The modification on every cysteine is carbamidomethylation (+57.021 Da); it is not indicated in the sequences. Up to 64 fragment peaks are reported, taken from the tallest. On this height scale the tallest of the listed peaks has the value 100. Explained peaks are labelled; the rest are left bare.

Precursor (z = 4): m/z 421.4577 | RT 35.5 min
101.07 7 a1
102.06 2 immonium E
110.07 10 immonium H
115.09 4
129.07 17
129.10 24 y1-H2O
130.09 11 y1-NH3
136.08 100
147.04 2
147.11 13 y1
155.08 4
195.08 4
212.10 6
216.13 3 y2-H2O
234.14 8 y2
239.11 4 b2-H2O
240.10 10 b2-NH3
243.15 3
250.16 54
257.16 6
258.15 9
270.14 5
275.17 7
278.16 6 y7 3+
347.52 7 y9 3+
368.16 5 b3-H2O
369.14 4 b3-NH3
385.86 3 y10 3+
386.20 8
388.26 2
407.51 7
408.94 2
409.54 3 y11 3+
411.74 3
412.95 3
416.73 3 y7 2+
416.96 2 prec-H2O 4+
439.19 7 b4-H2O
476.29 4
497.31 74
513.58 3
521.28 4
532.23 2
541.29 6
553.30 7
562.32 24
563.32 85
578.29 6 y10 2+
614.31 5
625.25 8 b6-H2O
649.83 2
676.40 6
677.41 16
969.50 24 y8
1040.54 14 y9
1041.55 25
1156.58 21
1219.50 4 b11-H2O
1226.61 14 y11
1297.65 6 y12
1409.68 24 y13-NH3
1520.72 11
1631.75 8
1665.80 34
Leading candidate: QQEAADAHDRDVLSK (0.99)
Theoretical neutral mass: 1681.8020 Da
Mass error: -0.2 ppm
Explained intensity: 28%
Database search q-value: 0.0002
Source protein: AT05261p (CG31652, Q58CJ1)
Location: 806-820
Organism: Drosophila melanogaster
Stretches of unproven order: Q1-E3, D9-L13

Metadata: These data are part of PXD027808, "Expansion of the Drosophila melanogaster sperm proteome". The sample was taken from Drosophila melanogaster. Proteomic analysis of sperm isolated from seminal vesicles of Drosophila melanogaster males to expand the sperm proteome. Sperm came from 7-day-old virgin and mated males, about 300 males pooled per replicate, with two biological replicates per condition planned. Sample details: strain: w1118; material: sperm from seminal vesicles; time: 7 days old; medium: cornmeal medium. Cleavage enzyme: trypsin. Run on Q Exactive.